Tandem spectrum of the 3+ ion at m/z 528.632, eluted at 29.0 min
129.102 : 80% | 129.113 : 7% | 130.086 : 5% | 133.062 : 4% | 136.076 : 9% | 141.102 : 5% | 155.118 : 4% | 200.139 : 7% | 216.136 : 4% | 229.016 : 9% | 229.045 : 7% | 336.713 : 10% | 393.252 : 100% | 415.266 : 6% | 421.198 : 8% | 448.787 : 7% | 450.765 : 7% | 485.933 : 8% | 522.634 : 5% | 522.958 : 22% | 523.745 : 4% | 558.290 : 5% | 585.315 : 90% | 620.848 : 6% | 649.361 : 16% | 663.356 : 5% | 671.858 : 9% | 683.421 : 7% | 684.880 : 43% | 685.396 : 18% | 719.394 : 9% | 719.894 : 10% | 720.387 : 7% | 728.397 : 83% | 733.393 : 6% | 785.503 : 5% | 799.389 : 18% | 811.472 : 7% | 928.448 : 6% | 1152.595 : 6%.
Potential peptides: {"KSAKPGDDVRERII": 0.90}
PTMs: none
Formula: C67H118N22O22
Explained intensity: 66%
Cleavages seen: 6 of 13
Fragment matches:
ion	m/z
imm R	129.113
internal-AK	200.139
b2	216.136
y6++	393.252
b4	415.266
y7++	450.765
y13+++	485.933
precursor-H2O+++	522.634
precursor-NH3+++	522.958
y10++	585.315
y11++	649.361
y12++	684.880
y13-H2O++	719.394
y13-NH3++	719.894
y13++	728.397
y6	785.503
b8	799.389
y10-NH3	1152.595

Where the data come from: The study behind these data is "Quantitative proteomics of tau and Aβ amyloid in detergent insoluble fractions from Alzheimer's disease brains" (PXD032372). Derived from Homo sapiens. The sample: material: frontal cortex; clinical group: Alzheimer's disease. Peptides were produced with Lys-N as the protease. Data were collected with HCD fragmentation on Orbitrap Eclipse.